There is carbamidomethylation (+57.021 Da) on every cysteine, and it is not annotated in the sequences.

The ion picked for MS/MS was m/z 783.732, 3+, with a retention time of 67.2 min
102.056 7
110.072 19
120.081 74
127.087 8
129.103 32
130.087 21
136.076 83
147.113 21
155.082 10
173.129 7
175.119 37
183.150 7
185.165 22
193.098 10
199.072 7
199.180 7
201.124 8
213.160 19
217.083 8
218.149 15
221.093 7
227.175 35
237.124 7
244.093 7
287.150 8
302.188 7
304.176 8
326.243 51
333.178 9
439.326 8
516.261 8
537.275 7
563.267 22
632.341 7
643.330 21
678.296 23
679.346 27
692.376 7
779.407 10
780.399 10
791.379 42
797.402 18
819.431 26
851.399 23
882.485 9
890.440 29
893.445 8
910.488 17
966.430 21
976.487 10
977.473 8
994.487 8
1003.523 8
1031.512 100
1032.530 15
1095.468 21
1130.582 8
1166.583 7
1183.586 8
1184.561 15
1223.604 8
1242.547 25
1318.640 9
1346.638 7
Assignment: FRPQNPGLSEGYLVIDTEDAK
Probability: 0.99
Modified residues: none
Chemical formula: C104H161N27O35
Theoretical neutral mass: 2348.1648 Da
Share of listed intensity explained: 57%
Cleavages seen: 14 of 20
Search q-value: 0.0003
Source protein: Uncharacterized protein (PTTT1_LOCUS26361, A0A8J9X458)
Location: 42-62
Measured neutral mass: 2348.174 Da
Residues the ladder does not order: F1-R2, P3-N5, P6-G7, S9-E10, T17-E18
Peak identities:
136.076	immonium Y
120.081	immonium F
326.243	LVI internal
791.379	y7
129.103	y1-H2O
890.440	y8
678.296	y6
563.267	y5
185.165	LV-CO internal
130.087	y1-NH3
643.330	b5
147.113	y1
213.160	LV internal
797.402	b7
910.488	b8
218.149	y2
193.098	GY-CO internal
155.082	PG internal
779.407	b7-H2O
333.178	y3
1003.523	y9
304.176	b2
201.124	y2-NH3
1183.586	b11
893.445	b8-NH3
287.150	b2-NH3
1223.604	y11
127.087	PG-CO internal
217.083	SE internal
221.093	GY internal
1346.638	b12
102.056	immonium E
1166.583	y10
199.072	SE-H2O internal

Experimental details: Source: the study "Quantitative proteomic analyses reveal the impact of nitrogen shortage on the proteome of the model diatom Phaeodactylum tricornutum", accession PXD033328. The sample derives from Phaeodactylum tricornutum. The sample: strain: Pt1 CCMP2561; material: cells; time: 7 days. The digesting enzyme was trypsin. Setup: Q Exactive HF, HCD.